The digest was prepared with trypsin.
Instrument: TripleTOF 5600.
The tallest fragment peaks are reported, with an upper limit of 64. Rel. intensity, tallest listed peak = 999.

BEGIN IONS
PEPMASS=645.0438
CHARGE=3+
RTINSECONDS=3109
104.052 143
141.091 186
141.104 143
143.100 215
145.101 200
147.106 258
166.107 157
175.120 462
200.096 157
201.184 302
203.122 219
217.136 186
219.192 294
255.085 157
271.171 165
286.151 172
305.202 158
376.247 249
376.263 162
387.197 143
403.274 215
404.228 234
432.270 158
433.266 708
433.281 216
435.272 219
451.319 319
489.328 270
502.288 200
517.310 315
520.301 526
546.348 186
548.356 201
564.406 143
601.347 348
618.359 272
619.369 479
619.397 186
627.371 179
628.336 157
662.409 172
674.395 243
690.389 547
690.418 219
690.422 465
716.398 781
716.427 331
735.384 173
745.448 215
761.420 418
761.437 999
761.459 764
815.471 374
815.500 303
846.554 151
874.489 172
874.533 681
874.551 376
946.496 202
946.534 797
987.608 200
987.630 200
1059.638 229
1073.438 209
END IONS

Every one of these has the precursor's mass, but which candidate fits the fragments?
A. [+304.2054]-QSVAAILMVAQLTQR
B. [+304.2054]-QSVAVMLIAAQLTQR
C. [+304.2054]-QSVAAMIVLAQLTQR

Best fit: A

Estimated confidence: confident
Annotation: 104.052: immonium M | 175.120: y1 | 286.151: y2-NH3 | 387.197: y3-NH3 | 404.228: y3 | 433.266: b1 | 502.288: b2-H2O | 517.310: y4 | 520.301: b2 | 619.369: b3 | 628.336: y5-NH3 | 662.409: a4 | 690.418: b4 | 716.398: y6 | 761.437: b5 | 815.471: y7 | 874.533: b6 | 946.496: y8 | 987.608: b7